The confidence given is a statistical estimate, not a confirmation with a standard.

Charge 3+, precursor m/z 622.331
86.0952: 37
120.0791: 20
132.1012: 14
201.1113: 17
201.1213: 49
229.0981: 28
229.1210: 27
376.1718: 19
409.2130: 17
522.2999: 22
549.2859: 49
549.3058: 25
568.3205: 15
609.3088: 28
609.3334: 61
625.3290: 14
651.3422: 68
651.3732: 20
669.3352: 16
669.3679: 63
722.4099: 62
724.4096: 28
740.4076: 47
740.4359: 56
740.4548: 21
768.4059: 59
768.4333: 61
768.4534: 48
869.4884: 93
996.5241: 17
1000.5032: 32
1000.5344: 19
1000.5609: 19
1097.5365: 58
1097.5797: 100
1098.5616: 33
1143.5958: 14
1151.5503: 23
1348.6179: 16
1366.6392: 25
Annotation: 86.10 is Imm-L/I, 120.08 is Imm-F, 201.12 is int TV, 229.10 is int PM, 409.21 is y3, 522.30 is y4, 549.29 is y9²⁺, 568.32 is b5, 609.33 is y5, 669.37 is b6, 722.41 is y6, 740.44 is a7, 768.43 is b7, 869.49 is y7, 996.52 is b9, 1000.53 is y8, 1097.58 is y9, 1143.60 is b10
Peptide: RNSPLTVPMFLSLFSR
ID confidence: 0.99
Lower-ranked matches: none found
Modifications: none
Share of listed intensity explained: 54%
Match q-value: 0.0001
Protein: Myb-binding protein 1A (MYBBP1A, Q9BQG0)
Location: 989-1004
Taxon: Homo sapiens

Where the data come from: The sample derives from Homo sapiens. Sample details: strain: 201B7 induced pluripotent stem cell line (passage 32); material: cell lysate tryptic digest. Digestion of the proteins employed trypsin. For these measurements the instrument was TripleTOF 5600.